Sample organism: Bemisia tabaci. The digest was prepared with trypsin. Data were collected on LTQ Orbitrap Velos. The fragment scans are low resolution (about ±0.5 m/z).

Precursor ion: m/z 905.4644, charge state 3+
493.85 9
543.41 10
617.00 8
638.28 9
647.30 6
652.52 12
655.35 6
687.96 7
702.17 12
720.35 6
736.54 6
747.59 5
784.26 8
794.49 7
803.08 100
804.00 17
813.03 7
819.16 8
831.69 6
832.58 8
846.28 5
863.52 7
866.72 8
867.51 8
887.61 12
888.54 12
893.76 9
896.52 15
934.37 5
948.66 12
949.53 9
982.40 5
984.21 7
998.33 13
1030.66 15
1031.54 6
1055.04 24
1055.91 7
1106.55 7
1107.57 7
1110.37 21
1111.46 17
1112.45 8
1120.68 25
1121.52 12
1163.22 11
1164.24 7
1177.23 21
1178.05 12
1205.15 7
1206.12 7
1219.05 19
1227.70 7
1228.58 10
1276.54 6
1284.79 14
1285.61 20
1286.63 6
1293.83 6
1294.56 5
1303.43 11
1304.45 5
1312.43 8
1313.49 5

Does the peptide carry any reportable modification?
No, nothing to report.

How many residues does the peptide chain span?
A total of 24 residues.

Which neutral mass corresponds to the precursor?
The neutral mass is 2713.371 Da, from (m/z − 1.00728) × 3.

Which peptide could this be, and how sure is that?
RRNEVPPHVFAVSDGAYVNMLTNK
Match confidence: confident

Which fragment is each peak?
803.08	b14 2+
1120.68	b20 2+
1055.04	b19 2+
1177.23	b21 2+
1110.37	y10
1285.61	b11-H2O
1111.46	y10 iso1
1030.66	y19 2+
1284.79	b23 2+
998.33	b18 2+
948.66	b17 2+
702.17	b12 2+
652.52	b11 2+
543.41	b9 2+
493.85	b8 2+
638.28	b5-NH3
1227.70	b22 2+
655.35	b5
720.35	y6
1294.56	y12-H2O

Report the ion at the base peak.
The ion b14 2+ gives the peak at m/z 803.08; it corresponds to the first 14 residues (RRNEVPPHVFAVSD), charge 2+.

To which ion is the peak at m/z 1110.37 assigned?
Identity of m/z 1110.37: y10 - the last 10 residues (GAYVNMLTNK), charge 1+.

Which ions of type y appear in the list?
y6, y10 and y19.

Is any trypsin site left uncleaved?
Yes, 2: after R1 and R2.